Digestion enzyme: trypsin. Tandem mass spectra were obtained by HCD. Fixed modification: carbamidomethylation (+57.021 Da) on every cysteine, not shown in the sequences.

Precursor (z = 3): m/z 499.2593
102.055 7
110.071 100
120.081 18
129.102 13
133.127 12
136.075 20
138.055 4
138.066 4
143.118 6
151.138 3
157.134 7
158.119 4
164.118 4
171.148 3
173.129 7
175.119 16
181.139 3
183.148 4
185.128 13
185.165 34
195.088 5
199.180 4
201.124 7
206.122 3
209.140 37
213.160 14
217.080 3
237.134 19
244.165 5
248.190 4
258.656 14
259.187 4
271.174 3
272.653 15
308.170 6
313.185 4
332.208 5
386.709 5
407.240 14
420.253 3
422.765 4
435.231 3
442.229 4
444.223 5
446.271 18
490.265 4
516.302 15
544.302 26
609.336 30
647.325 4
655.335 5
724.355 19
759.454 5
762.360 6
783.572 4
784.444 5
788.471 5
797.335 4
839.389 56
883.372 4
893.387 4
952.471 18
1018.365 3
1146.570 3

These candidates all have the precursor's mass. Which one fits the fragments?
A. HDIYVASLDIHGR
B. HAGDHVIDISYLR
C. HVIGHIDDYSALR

Answer: C

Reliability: almost certain
Peak annotations: 110.07 -> Imm-H; 136.08 -> Imm-Y; 157.13 -> int AL-28; 175.12 -> y_1; 185.13 -> int AL; 185.17 -> int VI-28; 195.09 -> int GH; 209.14 -> a_2; 213.16 -> int VI; 237.13 -> b_2; 271.17 -> y_2-17; 272.65 -> b_5^2; 308.17 -> int IGH; 332.21 -> b_3-18; 386.71 -> b_7^2; 407.24 -> b_4; 444.22 -> b_8^2; 446.27 -> y_4; 516.30 -> a_5; 544.30 -> b_5; 609.34 -> y_5; 724.36 -> y_6; 839.39 -> y_7; 952.47 -> y_8